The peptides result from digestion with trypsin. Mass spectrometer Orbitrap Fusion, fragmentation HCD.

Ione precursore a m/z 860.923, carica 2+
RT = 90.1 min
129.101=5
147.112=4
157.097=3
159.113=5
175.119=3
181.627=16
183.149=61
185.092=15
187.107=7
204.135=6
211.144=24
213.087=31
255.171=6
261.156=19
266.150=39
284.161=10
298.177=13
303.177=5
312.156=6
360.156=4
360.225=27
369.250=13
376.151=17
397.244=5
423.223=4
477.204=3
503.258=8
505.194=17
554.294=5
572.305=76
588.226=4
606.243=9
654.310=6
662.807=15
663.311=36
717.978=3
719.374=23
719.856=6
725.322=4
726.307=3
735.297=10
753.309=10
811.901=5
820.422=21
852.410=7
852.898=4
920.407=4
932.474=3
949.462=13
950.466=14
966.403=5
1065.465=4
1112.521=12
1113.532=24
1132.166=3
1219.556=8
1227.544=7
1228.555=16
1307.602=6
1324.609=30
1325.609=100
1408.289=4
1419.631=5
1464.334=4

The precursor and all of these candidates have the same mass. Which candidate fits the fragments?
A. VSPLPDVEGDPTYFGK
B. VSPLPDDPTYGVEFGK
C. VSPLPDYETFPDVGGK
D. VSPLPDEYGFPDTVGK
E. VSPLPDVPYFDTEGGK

Answer: C

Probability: 99%
Fragment matches: 572.31 y6; 266.15 b3-H2O; 1324.61 y12; 360.23 y4; 719.37 y7; 820.42 y8; 261.16 y3; 376.15 int PDY; 505.19 int PDYE; 662.81 y12 2+; 950.47 y9 isotope; 298.18 int SPL; 369.25 a4; 949.46 y9; 1112.52 y10; 753.31 int PDYETF; 284.16 b3; 606.24 int PDYET; 852.41 precursor-NH3 2+; 1227.54 y11; 187.11 b2; 312.16 int PDV; 204.14 y2; 397.24 b4; 159.11 a2; 129.10 y1-H2O; 554.29 y6-H2O; 360.16 int FPD; 423.22 int PLPD; 147.11 y1